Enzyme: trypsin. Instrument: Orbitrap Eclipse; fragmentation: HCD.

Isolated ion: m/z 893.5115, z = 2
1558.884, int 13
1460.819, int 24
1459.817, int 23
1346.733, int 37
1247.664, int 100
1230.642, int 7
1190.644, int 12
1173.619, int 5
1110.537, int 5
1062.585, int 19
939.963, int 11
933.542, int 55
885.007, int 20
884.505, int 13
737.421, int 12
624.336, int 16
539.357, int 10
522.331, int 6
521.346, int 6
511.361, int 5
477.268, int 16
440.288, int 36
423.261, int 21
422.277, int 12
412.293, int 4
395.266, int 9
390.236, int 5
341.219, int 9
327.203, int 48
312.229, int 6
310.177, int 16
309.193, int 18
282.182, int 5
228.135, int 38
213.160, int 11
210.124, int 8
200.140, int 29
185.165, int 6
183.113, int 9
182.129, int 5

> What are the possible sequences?
QVVLVGQEPVLFSGSVK
Probability: 99%

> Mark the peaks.
1247.664 y12, 933.542 y9, 327.203 b3, 228.135 b2, 1346.733 y13, 440.288 b4, 200.140 a2, 1460.819 y14 isotope, 1459.817 y14, 423.261 b4-NH3, 885.007 precursor-H2O++ isotope, 1062.585 y10, 309.193 b3-H2O, 624.336 y6, 310.177 b3-NH3, 477.268 y5, 884.505 precursor-H2O++, 1558.884 y15, 737.421 y7, 422.277 b4-H2O, 1190.644 y11, 213.160 internal VL, 539.357 b5, 210.124 b2-H2O, 1230.642 y12-NH3, 312.229 internal VVL, 185.165 internal VL-CO, 522.331 b5-NH3, 521.346 b5-H2O, 1173.619 y11-NH3, 390.236 y4, 511.361 a5, 412.293 a4

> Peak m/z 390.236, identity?
Peak m/z 390.236 -> y4: the last 4 residues (GSVK), charge 1+.

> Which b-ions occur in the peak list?
b2, b3, b4 and b5.

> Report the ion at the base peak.
The m/z 1247.664 peak is y12, meaning the last 12 residues (GQEPVLFSGSVK), charge 1+.